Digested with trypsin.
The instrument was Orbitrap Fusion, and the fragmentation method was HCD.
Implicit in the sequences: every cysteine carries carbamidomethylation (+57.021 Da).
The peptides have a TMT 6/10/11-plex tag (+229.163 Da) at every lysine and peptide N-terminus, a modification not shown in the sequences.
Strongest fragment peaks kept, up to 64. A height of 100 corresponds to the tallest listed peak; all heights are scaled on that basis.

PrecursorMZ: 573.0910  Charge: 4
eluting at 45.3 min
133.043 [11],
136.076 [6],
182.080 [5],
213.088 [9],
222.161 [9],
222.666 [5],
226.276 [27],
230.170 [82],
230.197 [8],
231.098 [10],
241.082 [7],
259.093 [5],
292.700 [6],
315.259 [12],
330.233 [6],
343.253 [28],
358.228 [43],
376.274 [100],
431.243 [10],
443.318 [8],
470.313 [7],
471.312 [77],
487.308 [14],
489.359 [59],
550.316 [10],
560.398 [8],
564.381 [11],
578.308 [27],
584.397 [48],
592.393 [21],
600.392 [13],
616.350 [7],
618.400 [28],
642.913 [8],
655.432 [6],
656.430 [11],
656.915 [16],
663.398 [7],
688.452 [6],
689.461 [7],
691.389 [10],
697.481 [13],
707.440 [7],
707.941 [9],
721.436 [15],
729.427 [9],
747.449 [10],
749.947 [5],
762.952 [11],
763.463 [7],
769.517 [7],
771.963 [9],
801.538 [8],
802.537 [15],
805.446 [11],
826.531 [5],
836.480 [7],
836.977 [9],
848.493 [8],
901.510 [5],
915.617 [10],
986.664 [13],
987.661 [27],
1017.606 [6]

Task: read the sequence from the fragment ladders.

Neutral precursor mass: 2288.335 Da, from m/z 573.0910 at charge 4+.

The y ladder begins at 19.018 (water plus a proton) and is read from the C-terminus:
y1 376.274: +357.256 = K(+229.16)
y2 489.359: +113.085 = L/I
y3 618.400: +129.041 = E
y4 747.449: +129.049 = E
y5 848.493: +101.044 = T
The last y ion falls 1440.85 short of MH+, which corresponds to an unresolved gap

b ladder, starting at 1.007 for a proton, read from the N-terminus:
b1 358.228: +357.221 = Q with the terminal +229.16
b2 471.312: +113.084 = L/I
b3 584.397: +113.085 = L/I
b4 697.481: +113.084 = L/I
b5 826.531: +129.050 = E

Given the precursor mass, the b ion at 826.531 and the y ion at 848.493 break bonds that are 615.33 apart: an unresolved gap

So far the sequence reads QLLLE<gap 615.33>TEELK, with masses in place of the unread parts. Each L may be isoleucine.

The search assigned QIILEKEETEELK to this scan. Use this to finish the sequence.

615.33 = K[TMT6plex]EE (calculated 615.343)
The peptide's calculated mass is 2288.345 Da.

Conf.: almost certain, 99%
Peak assignments:
int ET-H2O	213.088
cleaved tag	230.170
int ET	231.098
int EE-H2O	241.082
int EE	259.093
a1	330.233
b1	358.228
y1	376.274
a2	443.318
b2	471.312
int EK	487.308
y2	489.359
b3	584.397
b6 2+	592.393
y3-H2O	600.392
int EKE	616.350
y3	618.400
b7 2+	656.915
b4	697.481
b8 2+	721.436
y4-H2O	729.427
y4	747.449
b9-H2O 2+	762.952
b9 2+	771.963
b5	826.531
b10 2+	836.480
b10 2+ M+1	836.977
y5	848.493
y11-NH3 2+	901.510